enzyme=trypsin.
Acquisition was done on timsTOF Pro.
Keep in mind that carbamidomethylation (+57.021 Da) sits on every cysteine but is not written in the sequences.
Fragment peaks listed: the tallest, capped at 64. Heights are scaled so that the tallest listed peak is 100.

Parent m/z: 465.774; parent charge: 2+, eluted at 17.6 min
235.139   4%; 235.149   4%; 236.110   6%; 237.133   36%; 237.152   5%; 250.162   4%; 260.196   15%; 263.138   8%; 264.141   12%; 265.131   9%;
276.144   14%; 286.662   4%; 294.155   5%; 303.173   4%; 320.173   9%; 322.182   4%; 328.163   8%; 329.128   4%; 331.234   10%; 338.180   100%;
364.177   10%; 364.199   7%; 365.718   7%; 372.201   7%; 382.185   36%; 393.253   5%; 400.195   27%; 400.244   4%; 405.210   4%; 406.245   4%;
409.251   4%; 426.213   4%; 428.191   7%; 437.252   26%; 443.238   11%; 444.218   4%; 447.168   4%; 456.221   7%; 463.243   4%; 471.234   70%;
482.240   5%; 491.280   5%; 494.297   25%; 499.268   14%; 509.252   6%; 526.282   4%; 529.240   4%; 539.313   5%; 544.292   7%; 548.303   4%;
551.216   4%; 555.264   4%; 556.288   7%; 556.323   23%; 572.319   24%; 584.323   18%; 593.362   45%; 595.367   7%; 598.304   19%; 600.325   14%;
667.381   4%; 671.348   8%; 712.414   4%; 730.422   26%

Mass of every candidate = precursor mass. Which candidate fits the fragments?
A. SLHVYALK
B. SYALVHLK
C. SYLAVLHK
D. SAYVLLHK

A
b and y ions with a match: 10 for A, 2 for B, 0 for C and 0 for D.

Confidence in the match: confident
Peaks accounted for: 260.196 y2; 320.173 b3-H2O; 331.234 y3; 338.180 b3; 365.718 y6(2+); 400.195 internal HVY; 437.252 b4; 471.234 internal HVYA; 494.297 y4; 572.319 a5; 593.362 y5; 600.325 b5; 671.348 b6; 730.422 y6